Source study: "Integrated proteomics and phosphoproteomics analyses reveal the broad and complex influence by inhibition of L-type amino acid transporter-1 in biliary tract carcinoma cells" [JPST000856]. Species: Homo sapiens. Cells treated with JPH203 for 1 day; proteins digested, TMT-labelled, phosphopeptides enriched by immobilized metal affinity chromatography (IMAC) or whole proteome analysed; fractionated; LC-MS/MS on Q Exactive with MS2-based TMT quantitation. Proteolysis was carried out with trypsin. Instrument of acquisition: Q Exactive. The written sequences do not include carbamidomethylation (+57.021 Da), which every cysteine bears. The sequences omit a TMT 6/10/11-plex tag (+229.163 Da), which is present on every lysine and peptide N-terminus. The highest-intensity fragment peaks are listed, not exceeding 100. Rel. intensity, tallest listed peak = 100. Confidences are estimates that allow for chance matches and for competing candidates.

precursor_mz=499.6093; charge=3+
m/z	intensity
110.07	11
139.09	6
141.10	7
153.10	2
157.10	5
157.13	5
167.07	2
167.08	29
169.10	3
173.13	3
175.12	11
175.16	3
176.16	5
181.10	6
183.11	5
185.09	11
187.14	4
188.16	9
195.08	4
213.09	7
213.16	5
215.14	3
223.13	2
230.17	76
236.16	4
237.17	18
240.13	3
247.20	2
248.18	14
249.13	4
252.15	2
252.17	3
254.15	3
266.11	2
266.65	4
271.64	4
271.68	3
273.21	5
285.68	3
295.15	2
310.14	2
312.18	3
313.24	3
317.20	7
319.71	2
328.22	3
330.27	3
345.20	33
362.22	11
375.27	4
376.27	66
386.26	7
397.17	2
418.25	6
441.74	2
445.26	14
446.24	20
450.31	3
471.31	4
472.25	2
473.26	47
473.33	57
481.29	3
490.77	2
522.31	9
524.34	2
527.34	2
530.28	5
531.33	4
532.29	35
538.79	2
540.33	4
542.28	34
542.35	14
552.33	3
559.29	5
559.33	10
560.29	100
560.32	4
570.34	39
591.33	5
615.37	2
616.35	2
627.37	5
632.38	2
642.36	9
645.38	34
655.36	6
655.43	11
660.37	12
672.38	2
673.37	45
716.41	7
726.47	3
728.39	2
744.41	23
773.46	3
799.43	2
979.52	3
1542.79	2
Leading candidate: DQSLALS(+79.97)PK (very strong, 99%)
Mods: phosphorylation on S7; Mass error: +0.5 ppm; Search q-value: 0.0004; Neutral mass: 1495.806 Da
Peak annotations: y1 (376.27), y2 (473.33), y2^2 (237.17), b1 (345.20), b2 (473.26), b3 (560.29), b4 (673.37), b5 (744.41), y3-H3PO4 (542.35), y3-H3PO4^2 (271.68), y4-H3PO4 (655.43), y4-H3PO4^2 (328.22), y5-H3PO4 (726.47), b3-H2O (542.28), b4-H2O (655.36), a1 (317.20), a2 (445.26), a3 (532.29), a4 (645.38), a5 (716.41), intact tag (230.17)